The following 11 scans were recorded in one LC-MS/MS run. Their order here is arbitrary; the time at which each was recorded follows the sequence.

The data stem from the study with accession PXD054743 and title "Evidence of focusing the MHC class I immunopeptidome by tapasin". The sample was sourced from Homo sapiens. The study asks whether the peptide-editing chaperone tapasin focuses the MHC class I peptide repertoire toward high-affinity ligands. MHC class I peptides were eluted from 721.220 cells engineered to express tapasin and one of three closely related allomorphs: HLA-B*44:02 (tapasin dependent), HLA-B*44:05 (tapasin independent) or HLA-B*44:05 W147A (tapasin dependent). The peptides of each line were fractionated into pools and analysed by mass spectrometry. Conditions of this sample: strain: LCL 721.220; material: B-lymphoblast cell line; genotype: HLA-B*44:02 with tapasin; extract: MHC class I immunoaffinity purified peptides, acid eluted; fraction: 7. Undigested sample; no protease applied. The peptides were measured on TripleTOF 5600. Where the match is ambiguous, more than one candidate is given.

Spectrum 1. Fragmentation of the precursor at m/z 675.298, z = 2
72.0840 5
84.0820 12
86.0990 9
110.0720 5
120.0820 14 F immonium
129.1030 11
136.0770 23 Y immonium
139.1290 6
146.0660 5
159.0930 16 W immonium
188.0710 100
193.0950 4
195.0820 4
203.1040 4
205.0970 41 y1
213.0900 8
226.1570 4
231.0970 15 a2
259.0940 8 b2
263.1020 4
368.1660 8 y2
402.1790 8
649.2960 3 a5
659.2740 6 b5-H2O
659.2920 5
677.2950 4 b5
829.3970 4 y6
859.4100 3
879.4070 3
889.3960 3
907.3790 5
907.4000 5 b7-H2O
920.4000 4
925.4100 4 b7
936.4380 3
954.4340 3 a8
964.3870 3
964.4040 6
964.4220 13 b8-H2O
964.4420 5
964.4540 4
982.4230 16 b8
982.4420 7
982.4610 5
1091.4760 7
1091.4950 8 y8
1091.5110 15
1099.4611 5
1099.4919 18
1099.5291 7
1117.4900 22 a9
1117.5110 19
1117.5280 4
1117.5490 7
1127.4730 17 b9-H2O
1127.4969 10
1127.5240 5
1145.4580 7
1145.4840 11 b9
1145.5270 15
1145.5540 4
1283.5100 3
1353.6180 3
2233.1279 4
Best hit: EEFDRFTGYW
Confidence: 0.99
Eluted at 55.4 min

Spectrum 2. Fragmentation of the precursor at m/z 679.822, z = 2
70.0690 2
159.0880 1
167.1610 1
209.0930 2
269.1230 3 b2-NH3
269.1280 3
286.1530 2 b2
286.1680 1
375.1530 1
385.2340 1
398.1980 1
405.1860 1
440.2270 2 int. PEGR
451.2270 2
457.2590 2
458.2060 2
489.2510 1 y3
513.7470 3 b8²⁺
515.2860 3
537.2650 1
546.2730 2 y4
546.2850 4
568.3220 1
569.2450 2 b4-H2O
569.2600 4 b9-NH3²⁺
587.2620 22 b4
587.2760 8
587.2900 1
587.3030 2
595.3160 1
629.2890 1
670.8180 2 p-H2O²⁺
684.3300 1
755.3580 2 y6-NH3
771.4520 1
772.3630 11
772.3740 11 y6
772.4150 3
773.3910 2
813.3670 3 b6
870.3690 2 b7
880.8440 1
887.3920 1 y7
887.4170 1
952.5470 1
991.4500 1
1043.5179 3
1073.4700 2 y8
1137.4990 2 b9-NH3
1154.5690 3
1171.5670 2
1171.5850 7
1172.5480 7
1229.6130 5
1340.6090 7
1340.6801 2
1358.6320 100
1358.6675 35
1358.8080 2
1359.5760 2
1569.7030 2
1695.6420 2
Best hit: ERWDPEGRQW
Confidence: 0.99
Eluted at 38.9 min

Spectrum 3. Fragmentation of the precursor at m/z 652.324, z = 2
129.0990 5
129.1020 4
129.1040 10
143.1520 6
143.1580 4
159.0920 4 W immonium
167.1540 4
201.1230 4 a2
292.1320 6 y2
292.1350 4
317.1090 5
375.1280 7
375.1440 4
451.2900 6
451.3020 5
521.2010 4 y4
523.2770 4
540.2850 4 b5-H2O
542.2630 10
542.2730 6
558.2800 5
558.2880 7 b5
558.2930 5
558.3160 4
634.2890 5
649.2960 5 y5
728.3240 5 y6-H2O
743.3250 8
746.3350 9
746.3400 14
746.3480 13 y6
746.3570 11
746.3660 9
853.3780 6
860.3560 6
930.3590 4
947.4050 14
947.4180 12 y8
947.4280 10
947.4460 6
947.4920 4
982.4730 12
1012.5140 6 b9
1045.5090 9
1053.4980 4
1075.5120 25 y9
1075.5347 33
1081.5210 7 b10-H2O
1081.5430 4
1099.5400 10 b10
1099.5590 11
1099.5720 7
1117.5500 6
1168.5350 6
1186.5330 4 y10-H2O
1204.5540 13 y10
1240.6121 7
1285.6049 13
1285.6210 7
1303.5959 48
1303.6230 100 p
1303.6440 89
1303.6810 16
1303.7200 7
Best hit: VEKSNPKNDSW
Confidence: 0.99
Eluted at 21.0 min

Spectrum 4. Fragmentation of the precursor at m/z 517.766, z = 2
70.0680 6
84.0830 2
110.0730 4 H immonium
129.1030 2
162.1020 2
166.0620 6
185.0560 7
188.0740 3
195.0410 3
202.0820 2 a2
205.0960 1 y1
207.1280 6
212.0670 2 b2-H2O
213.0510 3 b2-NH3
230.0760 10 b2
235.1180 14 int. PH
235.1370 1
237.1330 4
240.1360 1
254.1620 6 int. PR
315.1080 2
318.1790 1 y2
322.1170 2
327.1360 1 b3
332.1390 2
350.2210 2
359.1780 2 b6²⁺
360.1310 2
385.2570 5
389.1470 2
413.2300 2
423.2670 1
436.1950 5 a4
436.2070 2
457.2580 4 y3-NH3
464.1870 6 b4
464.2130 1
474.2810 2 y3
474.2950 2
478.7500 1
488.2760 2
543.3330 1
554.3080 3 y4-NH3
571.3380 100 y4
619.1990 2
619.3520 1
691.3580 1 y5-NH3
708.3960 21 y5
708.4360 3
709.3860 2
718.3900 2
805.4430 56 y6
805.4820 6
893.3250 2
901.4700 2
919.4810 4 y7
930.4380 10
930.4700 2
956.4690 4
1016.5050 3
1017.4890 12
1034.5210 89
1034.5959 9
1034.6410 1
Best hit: DNPHPRLW
Confidence: 0.99
Eluted at 35.8 min

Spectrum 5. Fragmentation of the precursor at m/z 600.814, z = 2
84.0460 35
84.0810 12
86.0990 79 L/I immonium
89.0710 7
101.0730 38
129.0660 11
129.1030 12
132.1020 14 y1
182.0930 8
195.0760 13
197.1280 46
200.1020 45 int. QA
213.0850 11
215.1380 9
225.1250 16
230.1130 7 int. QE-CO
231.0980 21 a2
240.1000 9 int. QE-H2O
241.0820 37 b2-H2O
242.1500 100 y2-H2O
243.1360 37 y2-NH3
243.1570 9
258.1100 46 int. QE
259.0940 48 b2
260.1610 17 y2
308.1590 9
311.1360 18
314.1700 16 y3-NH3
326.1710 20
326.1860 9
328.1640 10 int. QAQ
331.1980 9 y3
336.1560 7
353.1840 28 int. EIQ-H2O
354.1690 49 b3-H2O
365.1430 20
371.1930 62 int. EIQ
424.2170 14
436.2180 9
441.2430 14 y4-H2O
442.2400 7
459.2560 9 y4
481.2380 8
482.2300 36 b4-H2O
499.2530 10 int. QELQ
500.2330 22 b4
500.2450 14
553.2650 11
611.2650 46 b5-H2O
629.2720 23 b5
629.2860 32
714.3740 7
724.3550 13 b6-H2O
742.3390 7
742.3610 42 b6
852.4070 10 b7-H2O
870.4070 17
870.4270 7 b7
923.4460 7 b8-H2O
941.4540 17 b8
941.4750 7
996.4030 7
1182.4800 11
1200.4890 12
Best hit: EEIQELQAQI
Confidence: 0.99
Eluted at 47.7 min

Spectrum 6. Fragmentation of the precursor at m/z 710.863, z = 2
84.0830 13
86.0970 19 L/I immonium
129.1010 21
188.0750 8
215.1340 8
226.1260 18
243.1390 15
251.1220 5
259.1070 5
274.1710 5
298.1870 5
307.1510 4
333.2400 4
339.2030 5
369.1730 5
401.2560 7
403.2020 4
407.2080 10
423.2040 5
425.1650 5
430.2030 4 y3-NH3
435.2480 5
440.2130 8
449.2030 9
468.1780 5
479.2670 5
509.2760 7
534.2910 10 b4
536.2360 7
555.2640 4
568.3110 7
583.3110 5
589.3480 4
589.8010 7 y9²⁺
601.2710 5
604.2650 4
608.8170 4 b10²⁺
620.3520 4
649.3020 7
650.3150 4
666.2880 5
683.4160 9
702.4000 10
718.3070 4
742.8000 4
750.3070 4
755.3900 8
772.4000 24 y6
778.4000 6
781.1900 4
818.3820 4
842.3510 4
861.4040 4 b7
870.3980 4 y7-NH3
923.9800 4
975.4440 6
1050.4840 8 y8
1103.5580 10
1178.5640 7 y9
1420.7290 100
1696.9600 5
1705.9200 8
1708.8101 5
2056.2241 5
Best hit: IEKYDPDLNKW
Confidence: 0.99
Eluted at 39.6 min

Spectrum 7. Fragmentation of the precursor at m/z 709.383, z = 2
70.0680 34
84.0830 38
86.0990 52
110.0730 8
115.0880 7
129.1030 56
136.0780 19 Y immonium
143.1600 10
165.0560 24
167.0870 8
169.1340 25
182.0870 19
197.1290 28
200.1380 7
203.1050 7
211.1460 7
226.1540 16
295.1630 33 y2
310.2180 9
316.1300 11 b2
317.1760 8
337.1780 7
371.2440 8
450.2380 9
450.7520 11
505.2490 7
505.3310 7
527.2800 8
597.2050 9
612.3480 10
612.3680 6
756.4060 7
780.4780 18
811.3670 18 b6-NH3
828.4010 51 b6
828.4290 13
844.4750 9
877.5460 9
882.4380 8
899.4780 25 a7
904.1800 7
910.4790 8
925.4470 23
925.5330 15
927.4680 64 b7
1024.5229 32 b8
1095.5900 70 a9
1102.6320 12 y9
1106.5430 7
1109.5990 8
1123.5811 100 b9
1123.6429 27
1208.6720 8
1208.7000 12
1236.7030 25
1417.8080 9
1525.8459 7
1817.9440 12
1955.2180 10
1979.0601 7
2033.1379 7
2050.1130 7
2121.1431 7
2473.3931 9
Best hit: WEQIRDVPVLY
Confidence: 0.99
Eluted at 54.7 min

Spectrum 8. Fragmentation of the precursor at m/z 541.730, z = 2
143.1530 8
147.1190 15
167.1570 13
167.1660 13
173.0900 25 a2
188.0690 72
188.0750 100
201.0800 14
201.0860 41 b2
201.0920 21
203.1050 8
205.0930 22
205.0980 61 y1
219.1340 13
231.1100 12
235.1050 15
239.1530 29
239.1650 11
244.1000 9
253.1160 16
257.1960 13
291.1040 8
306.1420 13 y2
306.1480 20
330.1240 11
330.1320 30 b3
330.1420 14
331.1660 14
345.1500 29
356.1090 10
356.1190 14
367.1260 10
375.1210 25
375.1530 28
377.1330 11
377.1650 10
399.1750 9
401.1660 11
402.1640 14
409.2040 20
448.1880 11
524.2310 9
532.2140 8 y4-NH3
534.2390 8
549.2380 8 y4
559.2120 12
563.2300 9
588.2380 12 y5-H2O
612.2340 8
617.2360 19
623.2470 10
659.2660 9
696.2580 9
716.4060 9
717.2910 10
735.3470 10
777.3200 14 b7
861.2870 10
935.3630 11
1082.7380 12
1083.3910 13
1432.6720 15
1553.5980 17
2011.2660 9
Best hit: AEEFGNETW
Confidence: 0.99
Eluted at 45.8 min

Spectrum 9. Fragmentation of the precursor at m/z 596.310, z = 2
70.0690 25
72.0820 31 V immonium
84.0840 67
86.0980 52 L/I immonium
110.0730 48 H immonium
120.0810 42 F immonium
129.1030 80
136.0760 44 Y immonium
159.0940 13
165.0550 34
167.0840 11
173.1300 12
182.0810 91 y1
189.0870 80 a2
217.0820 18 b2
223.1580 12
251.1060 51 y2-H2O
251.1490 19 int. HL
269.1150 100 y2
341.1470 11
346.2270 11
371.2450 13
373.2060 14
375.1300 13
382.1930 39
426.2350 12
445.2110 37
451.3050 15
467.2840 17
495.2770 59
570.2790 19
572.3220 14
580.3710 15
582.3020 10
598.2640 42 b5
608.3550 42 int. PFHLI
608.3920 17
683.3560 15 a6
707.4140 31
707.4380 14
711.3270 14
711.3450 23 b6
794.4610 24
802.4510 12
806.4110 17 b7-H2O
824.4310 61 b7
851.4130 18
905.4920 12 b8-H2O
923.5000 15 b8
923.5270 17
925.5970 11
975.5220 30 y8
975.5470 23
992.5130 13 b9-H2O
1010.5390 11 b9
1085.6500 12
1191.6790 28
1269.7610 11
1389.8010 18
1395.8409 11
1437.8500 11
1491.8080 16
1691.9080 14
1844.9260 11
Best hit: SEPFHLIVSY
Confidence: 0.99
Eluted at 54.1 min

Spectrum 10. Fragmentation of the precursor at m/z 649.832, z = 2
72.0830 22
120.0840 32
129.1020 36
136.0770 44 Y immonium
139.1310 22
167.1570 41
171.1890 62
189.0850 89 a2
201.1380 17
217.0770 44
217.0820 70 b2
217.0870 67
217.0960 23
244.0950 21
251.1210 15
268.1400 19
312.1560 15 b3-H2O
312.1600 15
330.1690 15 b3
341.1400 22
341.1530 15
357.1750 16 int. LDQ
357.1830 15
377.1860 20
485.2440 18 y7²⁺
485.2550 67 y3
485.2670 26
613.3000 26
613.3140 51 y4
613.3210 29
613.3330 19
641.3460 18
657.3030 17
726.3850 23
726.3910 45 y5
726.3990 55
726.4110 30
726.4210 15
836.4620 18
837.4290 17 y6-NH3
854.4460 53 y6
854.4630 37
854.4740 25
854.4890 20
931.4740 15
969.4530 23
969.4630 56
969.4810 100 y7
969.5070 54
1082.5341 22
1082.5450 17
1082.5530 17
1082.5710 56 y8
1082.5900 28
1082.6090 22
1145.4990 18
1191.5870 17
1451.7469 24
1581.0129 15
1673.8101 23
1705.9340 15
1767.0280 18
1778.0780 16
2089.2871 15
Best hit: SELDQIQRYF
Confidence: 0.90
Eluted at 56.7 min

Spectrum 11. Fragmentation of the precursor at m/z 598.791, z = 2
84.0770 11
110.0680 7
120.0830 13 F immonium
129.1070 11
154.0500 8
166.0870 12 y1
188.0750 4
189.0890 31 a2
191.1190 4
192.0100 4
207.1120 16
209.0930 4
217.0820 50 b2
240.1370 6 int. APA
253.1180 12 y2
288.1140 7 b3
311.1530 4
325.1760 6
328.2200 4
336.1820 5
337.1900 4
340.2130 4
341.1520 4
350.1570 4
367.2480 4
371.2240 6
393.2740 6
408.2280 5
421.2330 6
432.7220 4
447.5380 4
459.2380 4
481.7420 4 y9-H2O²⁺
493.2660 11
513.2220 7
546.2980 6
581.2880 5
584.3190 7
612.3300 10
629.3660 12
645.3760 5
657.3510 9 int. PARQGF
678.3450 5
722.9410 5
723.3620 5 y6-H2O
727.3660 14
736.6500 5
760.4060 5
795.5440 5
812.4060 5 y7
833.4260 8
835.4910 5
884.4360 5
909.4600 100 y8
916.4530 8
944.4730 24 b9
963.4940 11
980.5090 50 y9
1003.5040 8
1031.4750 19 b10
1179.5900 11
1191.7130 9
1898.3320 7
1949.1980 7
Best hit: SEAPARQGFSF
Confidence: 0.99
Eluted at 38.0 min